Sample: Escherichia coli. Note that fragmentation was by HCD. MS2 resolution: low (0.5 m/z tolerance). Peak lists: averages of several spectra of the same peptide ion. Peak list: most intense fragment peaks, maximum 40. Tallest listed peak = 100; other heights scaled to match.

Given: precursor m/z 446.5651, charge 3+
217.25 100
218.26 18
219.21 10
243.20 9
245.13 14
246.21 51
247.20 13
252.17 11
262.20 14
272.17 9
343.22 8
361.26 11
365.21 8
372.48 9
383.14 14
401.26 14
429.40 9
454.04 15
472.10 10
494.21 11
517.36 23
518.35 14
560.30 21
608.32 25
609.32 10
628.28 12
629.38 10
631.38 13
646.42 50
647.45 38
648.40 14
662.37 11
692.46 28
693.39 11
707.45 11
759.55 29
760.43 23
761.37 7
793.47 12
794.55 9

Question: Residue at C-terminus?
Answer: The residue is lysine (K).

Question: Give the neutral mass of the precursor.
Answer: 1336.673 Da [(m/z − 1.00728) × 3].

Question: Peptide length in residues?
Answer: 12 residues long.

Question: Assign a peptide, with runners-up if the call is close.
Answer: NHLENVANALDK
Reliability: very strong

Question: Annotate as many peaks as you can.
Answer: 262.20 is y2 +DK | 560.30 is y5 +NAL | 631.38 is y6 +A | 252.17 is b2 +NH | 365.21 is b3 +L | 494.21 is b4 +E | 608.32 is b5 +N | 707.45 is b6 +V | 245.13 is y2-17 | 609.32 is b5+i